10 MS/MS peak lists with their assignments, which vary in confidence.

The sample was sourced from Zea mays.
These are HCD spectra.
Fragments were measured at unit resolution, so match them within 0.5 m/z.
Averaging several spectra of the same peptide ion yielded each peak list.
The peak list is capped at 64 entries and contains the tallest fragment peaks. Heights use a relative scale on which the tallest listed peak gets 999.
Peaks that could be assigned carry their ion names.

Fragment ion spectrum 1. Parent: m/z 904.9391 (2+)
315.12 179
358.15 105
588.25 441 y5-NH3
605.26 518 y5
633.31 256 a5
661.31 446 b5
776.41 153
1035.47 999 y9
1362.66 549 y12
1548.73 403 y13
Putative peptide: M(ox)LWDVLMEAVQWSGK
Confidence: 90%
Other contenders: n/a

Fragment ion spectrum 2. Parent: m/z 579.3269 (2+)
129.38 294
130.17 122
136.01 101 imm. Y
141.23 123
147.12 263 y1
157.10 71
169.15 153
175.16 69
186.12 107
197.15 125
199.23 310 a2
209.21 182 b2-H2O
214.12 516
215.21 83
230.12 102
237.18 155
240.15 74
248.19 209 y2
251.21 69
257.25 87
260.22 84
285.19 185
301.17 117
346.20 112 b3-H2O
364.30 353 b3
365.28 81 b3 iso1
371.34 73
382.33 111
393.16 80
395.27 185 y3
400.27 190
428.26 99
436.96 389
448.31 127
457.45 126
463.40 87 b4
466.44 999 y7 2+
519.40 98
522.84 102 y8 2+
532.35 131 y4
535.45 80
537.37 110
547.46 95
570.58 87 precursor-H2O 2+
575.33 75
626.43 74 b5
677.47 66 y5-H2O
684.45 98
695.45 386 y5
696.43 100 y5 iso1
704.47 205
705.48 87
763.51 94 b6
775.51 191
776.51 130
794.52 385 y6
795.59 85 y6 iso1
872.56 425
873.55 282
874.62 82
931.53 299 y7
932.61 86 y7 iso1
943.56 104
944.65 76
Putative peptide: LIHVYHFTK
Confidence: 99%
Other contenders: n/a

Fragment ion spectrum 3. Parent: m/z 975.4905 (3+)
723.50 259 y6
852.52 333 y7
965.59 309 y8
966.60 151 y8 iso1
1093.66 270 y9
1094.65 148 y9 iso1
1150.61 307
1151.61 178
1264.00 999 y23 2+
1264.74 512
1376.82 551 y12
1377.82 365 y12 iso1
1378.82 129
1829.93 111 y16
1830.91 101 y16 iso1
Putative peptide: LDGLPAMVQAVHSNDPSVQLEATTQFR
Confidence: 90%
Other contenders: n/a

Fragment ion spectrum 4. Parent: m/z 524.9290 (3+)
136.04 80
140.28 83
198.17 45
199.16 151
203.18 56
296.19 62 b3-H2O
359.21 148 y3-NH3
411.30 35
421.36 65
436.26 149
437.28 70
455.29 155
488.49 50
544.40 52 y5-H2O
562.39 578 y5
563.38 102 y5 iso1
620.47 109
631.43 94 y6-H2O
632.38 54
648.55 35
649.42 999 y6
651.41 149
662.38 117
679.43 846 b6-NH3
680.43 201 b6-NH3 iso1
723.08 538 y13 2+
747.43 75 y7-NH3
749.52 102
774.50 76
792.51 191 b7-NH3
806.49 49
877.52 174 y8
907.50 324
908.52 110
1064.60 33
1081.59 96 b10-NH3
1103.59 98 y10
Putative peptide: QGQRPELDSSVNSR
Confidence: 90%
Other contenders: n/a

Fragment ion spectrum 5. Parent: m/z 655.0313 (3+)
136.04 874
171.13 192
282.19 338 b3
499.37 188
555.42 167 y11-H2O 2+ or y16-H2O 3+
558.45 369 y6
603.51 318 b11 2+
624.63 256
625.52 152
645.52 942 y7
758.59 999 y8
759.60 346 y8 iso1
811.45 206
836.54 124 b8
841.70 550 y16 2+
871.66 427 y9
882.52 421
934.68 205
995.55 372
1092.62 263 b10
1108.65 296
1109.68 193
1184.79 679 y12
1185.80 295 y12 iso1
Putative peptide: PIASIC(cam)HGQQILSAAGVLK
Confidence: 90%
Other contenders: n/a

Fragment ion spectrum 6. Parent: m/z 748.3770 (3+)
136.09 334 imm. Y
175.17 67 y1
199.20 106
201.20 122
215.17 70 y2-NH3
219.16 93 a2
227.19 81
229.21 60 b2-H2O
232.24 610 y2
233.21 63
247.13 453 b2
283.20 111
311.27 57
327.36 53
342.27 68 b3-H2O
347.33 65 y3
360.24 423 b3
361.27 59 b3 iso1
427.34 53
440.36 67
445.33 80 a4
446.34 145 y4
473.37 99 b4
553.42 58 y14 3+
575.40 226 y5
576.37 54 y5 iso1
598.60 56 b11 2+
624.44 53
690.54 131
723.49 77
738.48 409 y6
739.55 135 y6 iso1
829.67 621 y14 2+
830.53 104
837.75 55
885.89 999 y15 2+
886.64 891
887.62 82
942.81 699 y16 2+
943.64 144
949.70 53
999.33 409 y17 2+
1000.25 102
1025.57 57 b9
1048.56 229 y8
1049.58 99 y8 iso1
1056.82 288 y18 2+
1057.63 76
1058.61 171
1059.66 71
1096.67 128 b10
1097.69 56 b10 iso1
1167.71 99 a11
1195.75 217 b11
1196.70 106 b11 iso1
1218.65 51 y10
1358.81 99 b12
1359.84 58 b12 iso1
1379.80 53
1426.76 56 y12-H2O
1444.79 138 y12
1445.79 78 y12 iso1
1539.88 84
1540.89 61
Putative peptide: MDLIIGRPEAVYFYEVDGR
Confidence: 99%
Other contenders: n/a

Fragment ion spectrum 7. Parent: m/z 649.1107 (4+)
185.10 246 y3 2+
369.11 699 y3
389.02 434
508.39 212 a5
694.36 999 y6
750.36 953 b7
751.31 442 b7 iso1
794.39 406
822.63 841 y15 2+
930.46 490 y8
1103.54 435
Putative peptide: LHEVGTLAQITSIQGDHVVLLGHR
Confidence: 60%
Other contenders: n/a

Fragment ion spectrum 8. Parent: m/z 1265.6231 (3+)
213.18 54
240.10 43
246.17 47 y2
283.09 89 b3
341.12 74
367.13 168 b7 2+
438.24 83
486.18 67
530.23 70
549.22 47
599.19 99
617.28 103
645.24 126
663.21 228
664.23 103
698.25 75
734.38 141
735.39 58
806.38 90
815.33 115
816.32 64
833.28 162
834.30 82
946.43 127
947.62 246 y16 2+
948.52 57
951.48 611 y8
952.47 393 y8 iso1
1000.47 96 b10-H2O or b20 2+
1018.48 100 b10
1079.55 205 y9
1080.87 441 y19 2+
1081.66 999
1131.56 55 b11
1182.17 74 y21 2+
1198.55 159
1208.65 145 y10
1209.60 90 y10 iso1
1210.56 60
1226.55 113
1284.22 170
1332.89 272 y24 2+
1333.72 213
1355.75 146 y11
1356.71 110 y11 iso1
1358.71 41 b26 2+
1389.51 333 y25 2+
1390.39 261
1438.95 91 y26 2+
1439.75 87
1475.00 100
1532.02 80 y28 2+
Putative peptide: NAPEGTYDAVIVDSSDPIGPAQELFEKPFFQSVAR
Confidence: 90%
Other contenders: n/a

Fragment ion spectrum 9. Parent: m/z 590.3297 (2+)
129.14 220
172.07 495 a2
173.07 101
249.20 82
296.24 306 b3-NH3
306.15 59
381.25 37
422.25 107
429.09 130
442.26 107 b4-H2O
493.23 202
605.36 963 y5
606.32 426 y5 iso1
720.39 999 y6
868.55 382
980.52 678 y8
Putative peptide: QALFDLAVFR
Confidence: 90%
Other contenders: n/a

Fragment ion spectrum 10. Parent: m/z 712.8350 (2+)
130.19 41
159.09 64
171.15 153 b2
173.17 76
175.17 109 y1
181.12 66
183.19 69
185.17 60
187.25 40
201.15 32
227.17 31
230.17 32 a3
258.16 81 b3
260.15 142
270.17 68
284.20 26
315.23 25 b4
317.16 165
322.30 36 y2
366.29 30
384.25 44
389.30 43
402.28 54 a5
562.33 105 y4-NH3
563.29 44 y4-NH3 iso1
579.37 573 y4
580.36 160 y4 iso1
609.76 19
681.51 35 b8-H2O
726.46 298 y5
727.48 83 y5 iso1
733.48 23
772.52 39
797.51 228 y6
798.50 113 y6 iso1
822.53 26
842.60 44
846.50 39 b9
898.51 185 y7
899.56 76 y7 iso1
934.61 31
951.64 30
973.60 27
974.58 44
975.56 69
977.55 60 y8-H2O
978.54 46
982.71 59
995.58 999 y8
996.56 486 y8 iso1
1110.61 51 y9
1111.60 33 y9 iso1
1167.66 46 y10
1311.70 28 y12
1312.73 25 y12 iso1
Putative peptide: LGSGDPTAFPC(cam)FR
Confidence: 99%
Other contenders: n/a